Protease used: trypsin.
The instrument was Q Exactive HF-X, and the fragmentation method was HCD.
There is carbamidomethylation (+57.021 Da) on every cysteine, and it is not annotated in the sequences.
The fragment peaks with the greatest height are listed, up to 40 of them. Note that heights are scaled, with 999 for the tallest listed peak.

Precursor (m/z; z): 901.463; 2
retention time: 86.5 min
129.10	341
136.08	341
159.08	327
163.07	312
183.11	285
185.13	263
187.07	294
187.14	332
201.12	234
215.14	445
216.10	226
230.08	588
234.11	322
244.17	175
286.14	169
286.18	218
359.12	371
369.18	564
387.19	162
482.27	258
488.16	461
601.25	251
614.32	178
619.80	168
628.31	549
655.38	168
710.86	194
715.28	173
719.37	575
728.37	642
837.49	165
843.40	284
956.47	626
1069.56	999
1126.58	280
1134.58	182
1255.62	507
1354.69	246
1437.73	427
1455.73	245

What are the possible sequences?
NDEELNKLLGEVTIASG
Conf.: almost certain, 99%
Close rivals: -

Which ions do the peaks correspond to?
159.08 -> int. AS; 163.07 -> y2; 183.11 -> int. VT-H2O; 185.13 -> int. IA; 187.07 -> int. GE; 187.14 -> int. TI-CO; 201.12 -> int. VT; 215.14 -> int. TI; 216.10 -> y3-H2O; 230.08 -> b2; 234.11 -> y3; 286.14 -> int. GEV; 286.18 -> int. TIA; 359.12 -> b3; 387.19 -> int. GEVT; 488.16 -> b4; 601.25 -> b5; 619.80 -> b11-NH3 2+; 628.31 -> b11 2+; 715.28 -> b6; 719.37 -> b13-H2O 2+; 728.37 -> b13 2+; 956.47 -> b8; 1069.56 -> b9; 1126.58 -> b10; 1255.62 -> b11; 1354.69 -> b12; 1437.73 -> b13-H2O; 1455.73 -> b13

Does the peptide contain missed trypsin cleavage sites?
1 skipped, after K7.